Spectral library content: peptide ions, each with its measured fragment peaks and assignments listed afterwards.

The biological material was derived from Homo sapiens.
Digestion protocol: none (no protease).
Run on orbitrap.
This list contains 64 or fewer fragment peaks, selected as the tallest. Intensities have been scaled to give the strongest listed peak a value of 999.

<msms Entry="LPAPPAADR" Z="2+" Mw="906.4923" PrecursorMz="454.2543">
<mz>70.06 72.08 74.06 84.05 86.10 87.06 102.06 112.09 120.08 129.10 136.08 141.10 143.08 169.10 173.13 175.12 183.11 183.15 191.08 201.12 211.14 217.49 219.08 245.08 262.15 264.17 265.14 282.18 315.13 332.16 361.22 432.22 452.21 461.25 529.27 574.33 626.33 688.42 697.37 703.34 794.41 841.47</mz>
<h>173 69 22 12 115 14 14 11 11 28 18 67 16 83 14 71 18 65 36 20 102 14 29 11 25 12 37 29 19 23 37 13 15 34 151 53 999 28 168 41 107 25</h>
<annotation>"P immonium" "" "" "" "L/I immonium" "" "" "R-NH3 immonium" "" "" "" "internal PA-CO" "internal AA" "internal PA" "" "y1+" "" "a2+" "" "" "b2+" "" "" "" "" "b3-H2O+" "y5++" "b3+" "" "" "b4-H2O+" "y4+" "internal PPAAD" "" "y5+" "" "y6+" "" "y7+" "" "y8+" ""</annotation>
</msms>
Reliability: confident

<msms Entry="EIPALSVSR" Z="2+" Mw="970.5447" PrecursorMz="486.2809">
<mz>70.07 72.08 84.08 86.10 102.06 120.08 129.07 129.10 141.10 169.10 170.12 175.12 197.13 215.14 225.12 243.13 262.15 282.18 322.18 361.22 385.86 386.20 448.25 561.34 632.37 711.41 729.43 945.44 1044.51</mz>
<h>204 24 30 78 13 15 22 16 98 174 10 26 55 278 18 37 14 33 18 18 21 14 161 271 217 28 999 13 43</h>
<annotation>"P immonium" "V immonium" "" "L/I immonium" "a1+" "" "" "" "internal PA-CO" "internal PA" "" "y1+" "" "a2+" "b2-H2O+" "b2+" "y2+" "internal IPA" "b3-H2O+" "y3+" "" "" "y4+" "y5+" "y6+" "y7-H2O+" "y7+" "" ""</annotation>
</msms>
Reliability: confident

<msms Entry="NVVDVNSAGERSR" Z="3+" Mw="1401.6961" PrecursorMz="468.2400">
<mz>110.07 120.08 127.09 129.10 141.10 147.11 169.10 175.12 183.11 185.09 186.12 187.11 201.12 211.11 214.12 215.10 261.16 262.15 277.10 430.21 450.22 451.17 462.26 479.74 555.19 586.30 604.31 648.35 658.33 706.39 707.37 745.35 762.40 859.40 876.43 975.49 1073.50 1090.52 1172.57 1189.59 1199.58 1288.66 1298.65 1368.65</mz>
<h>14 12 27 30 44 10 65 32 21 10 319 43 25 11 85 33 11 11 10 12 19 12 11 12 12 30 12 11 17 17 12 21 35 35 87 431 27 416 46 999 37 39 191 32</h>
<annotation>"" "" "" "" "" "" "" "y1+" "" "" "a2+" "internal VD-CO" "" "" "b2+" "internal VD" "" "y2+" "" "y8-NH3++" "" "" "" "y9-NH3++" "" "" "y5+" "" "y6-NH3+" "" "" "y7-NH3+" "" "y8-NH3+" "y8+" "y9+" "y10-NH3+" "y10+" "y11-NH3+" "y11+" "" "y12+" "" ""</annotation>
</msms>
Reliability: confident

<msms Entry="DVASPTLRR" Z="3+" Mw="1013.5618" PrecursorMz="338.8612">
<mz>72.08 74.06 83.06 84.04 86.10 88.04 110.07 112.09 113.07 127.09 129.10 131.08 142.09 145.10 159.08 166.12 169.10 170.08 175.12 187.11 197.12 199.15 215.10 218.28 262.15 299.69 303.85 356.22 356.71 370.22 378.74 385.74 468.30 472.79 486.31 528.33 545.35 600.39 625.38 626.37 642.40 644.37 677.28 729.44 782.46 800.47 843.52 899.55 979.53</mz>
<h>148 10 12 17 75 29 22 31 16 55 16 50 48 10 36 15 37 14 107 587 17 13 67 13 27 12 15 19 15 11 15 11 11 15 18 36 13 22 192 35 402 20 44 279 135 999 62 11 28</h>
<annotation>"V immonium" "T immonium" "" "" "L/I immonium" "a1+" "" "R-NH3 immonium" "" "" "" "internal AS-CO" "" "" "internal AS" "" "" "" "y1+" "a2+" "" "" "b2+" "" "" "" "" "y6-H2O++" "y6-NH3++" "" "" "" "internal PTLR" "" "" "y4-NH3+" "y4+" "" "y5-NH3+" "" "y5+" "" "" "y6+" "y7-H2O+" "y7+" "" "y8+" ""</annotation>
</msms>
Reliability: confident